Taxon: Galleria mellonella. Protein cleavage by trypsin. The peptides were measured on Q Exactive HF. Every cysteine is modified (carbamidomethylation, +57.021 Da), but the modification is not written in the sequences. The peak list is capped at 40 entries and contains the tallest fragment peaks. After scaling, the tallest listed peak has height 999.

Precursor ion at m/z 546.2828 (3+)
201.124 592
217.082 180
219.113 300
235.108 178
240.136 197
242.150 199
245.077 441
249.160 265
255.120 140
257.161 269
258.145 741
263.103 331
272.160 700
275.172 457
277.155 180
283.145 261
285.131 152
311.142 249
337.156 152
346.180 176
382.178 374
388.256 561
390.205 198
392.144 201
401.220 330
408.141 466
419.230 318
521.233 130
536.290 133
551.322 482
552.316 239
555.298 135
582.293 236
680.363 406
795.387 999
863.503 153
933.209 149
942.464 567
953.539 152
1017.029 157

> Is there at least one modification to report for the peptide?
The answer is no.

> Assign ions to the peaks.
275.17 y2; 388.26 y3; 551.32 y4; 680.36 y5; 795.39 y6; 942.46 y7; 201.12 b2; 272.16 b3; 419.23 b4; 582.29 b5; 257.16 y2-H2O; 258.15 y2-NH3; 401.22 b4-H2O; 217.08 int(DE-CO); 219.11 int(AF); 235.11 int(FD-CO); 242.15 int(LQ); 245.08 int(DE); 249.16 int(YL-CO); 263.10 int(FD); 277.16 int(YL); 382.18 int(AFY); 392.14 int(FDE); 408.14 int(DEY)

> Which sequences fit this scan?
SLAFYLFDEYLQK (99%)